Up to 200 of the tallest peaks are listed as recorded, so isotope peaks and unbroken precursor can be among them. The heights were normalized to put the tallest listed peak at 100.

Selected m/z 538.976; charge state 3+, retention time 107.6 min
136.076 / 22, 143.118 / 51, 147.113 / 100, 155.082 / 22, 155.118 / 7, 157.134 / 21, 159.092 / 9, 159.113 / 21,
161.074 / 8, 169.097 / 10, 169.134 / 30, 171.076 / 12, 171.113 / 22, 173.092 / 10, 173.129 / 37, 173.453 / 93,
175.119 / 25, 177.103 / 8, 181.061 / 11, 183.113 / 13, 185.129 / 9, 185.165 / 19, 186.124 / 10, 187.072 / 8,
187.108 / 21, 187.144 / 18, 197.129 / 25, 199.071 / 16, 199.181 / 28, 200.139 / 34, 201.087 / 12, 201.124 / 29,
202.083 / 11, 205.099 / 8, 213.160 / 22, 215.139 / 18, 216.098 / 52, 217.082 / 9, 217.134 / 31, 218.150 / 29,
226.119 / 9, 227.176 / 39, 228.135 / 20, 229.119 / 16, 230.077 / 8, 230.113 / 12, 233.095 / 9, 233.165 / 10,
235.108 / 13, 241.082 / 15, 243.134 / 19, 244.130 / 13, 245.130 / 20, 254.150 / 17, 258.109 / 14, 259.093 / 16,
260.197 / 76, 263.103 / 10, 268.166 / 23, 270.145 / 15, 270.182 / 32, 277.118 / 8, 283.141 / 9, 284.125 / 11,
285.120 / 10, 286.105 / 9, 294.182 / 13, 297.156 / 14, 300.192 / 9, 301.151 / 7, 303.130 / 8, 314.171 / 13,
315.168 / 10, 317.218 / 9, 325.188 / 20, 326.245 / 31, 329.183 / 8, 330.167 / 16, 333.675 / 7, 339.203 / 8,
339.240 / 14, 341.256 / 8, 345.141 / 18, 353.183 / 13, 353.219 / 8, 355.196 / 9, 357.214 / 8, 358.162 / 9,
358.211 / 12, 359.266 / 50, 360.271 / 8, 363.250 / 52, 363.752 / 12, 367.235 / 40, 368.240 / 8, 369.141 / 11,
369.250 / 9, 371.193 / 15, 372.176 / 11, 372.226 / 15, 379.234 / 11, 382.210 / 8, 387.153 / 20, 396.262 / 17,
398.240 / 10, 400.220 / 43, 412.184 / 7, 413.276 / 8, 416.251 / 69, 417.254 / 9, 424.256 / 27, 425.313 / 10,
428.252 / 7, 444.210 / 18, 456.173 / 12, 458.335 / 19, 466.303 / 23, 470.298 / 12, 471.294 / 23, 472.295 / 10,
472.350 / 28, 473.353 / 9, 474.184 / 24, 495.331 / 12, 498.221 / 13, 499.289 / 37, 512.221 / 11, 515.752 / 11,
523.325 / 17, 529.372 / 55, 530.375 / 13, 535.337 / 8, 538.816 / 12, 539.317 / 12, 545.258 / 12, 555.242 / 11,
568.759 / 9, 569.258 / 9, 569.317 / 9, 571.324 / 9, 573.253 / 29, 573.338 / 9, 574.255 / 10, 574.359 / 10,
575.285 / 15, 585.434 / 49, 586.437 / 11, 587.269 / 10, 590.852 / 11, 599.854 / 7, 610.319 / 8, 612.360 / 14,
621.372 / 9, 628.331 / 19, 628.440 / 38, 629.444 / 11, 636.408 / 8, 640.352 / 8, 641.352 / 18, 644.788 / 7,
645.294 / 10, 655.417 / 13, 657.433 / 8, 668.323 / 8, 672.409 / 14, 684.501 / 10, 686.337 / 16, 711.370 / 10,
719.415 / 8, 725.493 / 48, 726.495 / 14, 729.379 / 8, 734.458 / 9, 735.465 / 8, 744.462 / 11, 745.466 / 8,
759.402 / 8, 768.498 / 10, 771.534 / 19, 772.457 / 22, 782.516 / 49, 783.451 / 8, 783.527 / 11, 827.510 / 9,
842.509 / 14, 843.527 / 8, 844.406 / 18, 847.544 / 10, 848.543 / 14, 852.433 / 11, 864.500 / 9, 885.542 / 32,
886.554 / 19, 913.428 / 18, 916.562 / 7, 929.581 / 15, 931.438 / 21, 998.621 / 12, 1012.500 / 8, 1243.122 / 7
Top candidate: VSQEEIFGPVAVVIK - high, 99%
Mods: none
Formula: C75H123N17O22
Intensity explained: 29%
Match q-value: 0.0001
Protein match: Aldehyde dehydrogenase (NAD) family protein (aldA, D5RD92)
Taxon: Fusobacterium nucleatum
Neutral mass: 1613.906 Da
Identified fragments: 147.113 -> y(1), 260.197 -> y(2), 529.372 -> y(5), 363.250 -> y(7)++, 359.266 -> y(3), 782.516 -> y(8), 725.493 -> y(7), 367.235 -> int(PVAV), 628.440 -> y(6), 270.182 -> int(VAV), 573.253 -> b(5), 474.184 -> int(SQEE), 466.303 -> int(PVAVV), 268.166 -> int(PVA), 187.108 -> b(2), 159.113 -> a(2), 325.188 -> int(GPVA), 387.153 -> int(QEE), 458.335 -> y(4), 444.210 -> b(4), 345.141 -> int(SQE), 254.150 -> int(GPV), 686.337 -> b(6), 929.581 -> y(9), 297.156 -> b(3)-H2O, 726.495 -> y(7) M+1, 530.375 -> y(5) M+1, 363.752 -> y(7)++ M+1, 545.258 -> a(5), 372.176 -> int(EEI), 555.242 -> b(5)-H2O, 629.444 -> y(6) M+1, 369.141 -> int(QEE-H2O), 574.255 -> b(5) M+1, 169.097 -> b(2)-H2O, 315.168 -> b(3), 369.250 -> int(VAVV), 360.271 -> y(3) M+1, 341.256 -> y(3)-H2O, 668.323 -> b(6)-H2O, 368.240 -> int(PVAV) M+1

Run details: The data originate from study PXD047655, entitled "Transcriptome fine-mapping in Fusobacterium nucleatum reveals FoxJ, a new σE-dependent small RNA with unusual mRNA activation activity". The biological material was derived from Fusobacterium nucleatum subsp. nucleatum ATCC 23726. Sample conditions: strain: ATCC 23726; material: cells; genome: NZ_CP028109.1. The enzyme used for digestion was trypsin. Recorded with HCD fragmentation (instrument: Orbitrap Fusion).